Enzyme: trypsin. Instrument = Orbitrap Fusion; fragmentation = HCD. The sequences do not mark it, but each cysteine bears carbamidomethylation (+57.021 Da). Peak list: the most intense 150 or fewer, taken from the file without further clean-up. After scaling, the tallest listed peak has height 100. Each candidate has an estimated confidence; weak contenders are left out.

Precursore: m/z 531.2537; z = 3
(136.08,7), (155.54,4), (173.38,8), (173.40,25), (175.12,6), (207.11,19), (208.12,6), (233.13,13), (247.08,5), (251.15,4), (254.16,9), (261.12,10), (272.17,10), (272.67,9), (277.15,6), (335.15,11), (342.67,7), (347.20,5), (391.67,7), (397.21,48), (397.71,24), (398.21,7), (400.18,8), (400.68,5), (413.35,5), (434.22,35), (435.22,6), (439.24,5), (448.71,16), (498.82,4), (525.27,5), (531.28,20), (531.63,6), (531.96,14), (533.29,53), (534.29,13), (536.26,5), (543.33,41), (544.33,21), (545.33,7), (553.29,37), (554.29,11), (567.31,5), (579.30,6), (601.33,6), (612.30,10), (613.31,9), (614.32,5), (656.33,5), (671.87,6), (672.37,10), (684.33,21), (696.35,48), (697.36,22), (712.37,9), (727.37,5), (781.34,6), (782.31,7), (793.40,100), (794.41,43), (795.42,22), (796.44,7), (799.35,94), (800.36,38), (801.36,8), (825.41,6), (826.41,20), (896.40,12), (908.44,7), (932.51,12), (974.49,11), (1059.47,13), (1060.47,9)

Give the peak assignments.
136.08: immonium Y, 175.12: y1, 233.13: int PY-CO, 247.08: int MD, 254.16: b2, 261.12: int PY, 277.15: b5^2, 335.15: y2, 342.67: b6^2, 391.67: b7-NH3^2, 397.21: y6^2, 397.71: y6^2 iso1, 398.21: y6^2 iso2, 400.18: b7^2, 400.68: b7^2 iso1, 434.22: y3, 435.22: y3 iso1, 448.71: b8^2, 533.29: y4, 534.29: y4 iso1, 536.26: b5-NH3, 553.29: b5, 554.29: b5 iso1, 656.33: a6, 684.33: b6, 696.35: y5, 697.36: y5 iso1, 781.34: b7-H2O, 793.40: y6, 794.41: y6 iso1, 799.35: b7, 800.36: b7 iso1, 801.36: b7 iso2, 896.40: b8, 908.44: y7, 1059.47: b9, 1060.47: b9 iso1

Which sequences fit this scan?
RPNANMDPYVVCR [0.99]